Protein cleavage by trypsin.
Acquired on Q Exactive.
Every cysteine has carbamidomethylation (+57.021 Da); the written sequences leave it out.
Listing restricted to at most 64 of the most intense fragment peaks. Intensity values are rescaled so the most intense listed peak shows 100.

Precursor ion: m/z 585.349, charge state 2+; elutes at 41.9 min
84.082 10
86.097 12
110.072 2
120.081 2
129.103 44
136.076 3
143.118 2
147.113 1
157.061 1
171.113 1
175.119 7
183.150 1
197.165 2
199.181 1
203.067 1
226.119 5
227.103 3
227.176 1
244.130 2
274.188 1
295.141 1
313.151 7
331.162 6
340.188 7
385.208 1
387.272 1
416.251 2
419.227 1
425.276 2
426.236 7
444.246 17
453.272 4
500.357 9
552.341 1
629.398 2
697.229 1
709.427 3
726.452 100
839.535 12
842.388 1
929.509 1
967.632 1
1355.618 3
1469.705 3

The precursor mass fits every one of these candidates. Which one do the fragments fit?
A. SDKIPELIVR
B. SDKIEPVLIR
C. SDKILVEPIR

Chosen: A (SDKIPELIVR). b and y ions that find a matching peak: 11 for A, 9 for B and 7 for C.

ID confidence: 99%
Marked peaks: 175.119 y1; 274.188 y2; 387.272 y3; 500.357 y4; 629.398 y5; 726.452 y6; 839.535 y7; 967.632 y8; 203.067 b2; 331.162 b3; 444.246 b4; 709.427 y6-NH3; 313.151 b3-H2O; 426.236 b4-H2O; 416.251 a4; 199.181 internal LI-CO; 227.103 internal PE; 227.176 internal LI; 244.130 internal DK; 340.188 internal IPE; 453.272 internal IPEL; 552.341 internal PELIV; 84.082 K-NH3 immonium; 86.097 L/I immonium